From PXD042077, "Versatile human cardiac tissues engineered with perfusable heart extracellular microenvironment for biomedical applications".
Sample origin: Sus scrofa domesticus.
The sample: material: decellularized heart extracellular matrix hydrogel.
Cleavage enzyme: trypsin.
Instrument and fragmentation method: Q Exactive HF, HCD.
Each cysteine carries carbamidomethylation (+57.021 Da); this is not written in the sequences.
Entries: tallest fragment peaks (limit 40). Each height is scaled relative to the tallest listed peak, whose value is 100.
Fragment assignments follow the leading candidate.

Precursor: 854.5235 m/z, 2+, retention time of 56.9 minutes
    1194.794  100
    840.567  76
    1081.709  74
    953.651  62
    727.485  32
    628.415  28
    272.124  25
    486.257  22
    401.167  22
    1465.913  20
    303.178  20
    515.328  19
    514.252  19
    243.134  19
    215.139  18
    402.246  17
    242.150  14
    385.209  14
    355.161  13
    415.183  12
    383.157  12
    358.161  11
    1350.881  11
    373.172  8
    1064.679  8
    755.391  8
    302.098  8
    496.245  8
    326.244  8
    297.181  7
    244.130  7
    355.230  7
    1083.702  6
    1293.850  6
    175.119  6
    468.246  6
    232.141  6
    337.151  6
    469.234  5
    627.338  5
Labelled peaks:
  175.119 y1+ +R
  232.141 y2+ +G
  303.178 y3+ +A
  402.246 y4+ +V
  515.328 y5+ +L
  628.415 y6+ +L
  727.485 y7+ +V
  840.567 y8+ +L
  953.651 y9+ +I
  1081.709 y10+ +Q
  1194.794 y11+ +L
  1350.881 y13+ +GV
  1465.913 y14+ +D
  243.134 b2+ +IE
  358.161 b3+ +D
  415.183 b4+ +G
  514.252 b5+ +V
  627.338 b6+ +L
  755.391 b7+ +Q
  1064.679 y10-NH3+
  496.245 b5-H2O+
  215.139 a2+
  486.257 a5+
  242.150 int LQ
  272.124 int DGV
  302.098 int EDG
  326.244 int ILV
  385.209 int DGVL
  401.167 int EDGV
Proposed peptide: IEDGVLQILVLLVAGR
Confidence: 99%
Other candidates: n/a
Chemical formula: C78H138N20O22
Error: +1.8 ppm
Share of listed intensity explained: 89%
Cleavages seen: 14 of 15
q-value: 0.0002
Neutral mass: 1707.032 Da